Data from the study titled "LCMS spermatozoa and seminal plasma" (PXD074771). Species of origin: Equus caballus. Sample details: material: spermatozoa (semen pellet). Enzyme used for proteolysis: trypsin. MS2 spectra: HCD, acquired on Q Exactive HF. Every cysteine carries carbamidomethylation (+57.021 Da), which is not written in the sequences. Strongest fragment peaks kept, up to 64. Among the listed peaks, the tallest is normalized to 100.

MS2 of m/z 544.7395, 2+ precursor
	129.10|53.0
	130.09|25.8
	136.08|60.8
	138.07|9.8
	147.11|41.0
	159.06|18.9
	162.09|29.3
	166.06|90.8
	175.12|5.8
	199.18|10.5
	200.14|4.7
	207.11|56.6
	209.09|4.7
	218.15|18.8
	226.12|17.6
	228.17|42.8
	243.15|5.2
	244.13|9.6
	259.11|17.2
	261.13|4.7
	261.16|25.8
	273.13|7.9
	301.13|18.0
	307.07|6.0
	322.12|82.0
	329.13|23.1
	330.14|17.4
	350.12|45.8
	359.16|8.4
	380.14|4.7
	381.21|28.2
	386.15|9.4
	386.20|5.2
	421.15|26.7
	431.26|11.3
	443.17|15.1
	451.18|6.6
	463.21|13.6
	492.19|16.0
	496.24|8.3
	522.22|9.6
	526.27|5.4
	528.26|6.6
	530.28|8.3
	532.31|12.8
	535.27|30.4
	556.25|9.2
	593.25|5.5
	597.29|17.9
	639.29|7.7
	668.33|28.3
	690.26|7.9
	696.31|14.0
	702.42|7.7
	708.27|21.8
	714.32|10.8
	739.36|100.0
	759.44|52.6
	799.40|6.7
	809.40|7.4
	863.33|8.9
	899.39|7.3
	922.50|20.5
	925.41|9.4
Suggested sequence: [Delta:H(2)C(2)]-YCAATDYAK
Certainty: highly likely, 90%
Also possible: nothing close
PTMs: an acetaldehyde adduct on the N-terminus
Monoisotopic mass: 1087.4644 Da
Intensity explained: 51%
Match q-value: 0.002
Explained peaks: 129.10 y1-H2O, 130.09 y1-NH3, 136.08 immonium Y, 147.11 y1, 162.09 a1, 200.14 y2-H2O, 218.15 y2, 226.12 int(AAT-H2O), 244.13 int(AAT), 322.12 a2, 350.12 b2, 359.16 int(AATD), 380.14 int(TDY), 381.21 y3, 421.15 b3, 451.18 int(ATDY), 492.19 b4, 496.24 y4, 597.29 y5, 668.33 y6, 690.26 b6-H2O, 708.27 b6, 739.36 y7, 899.39 y8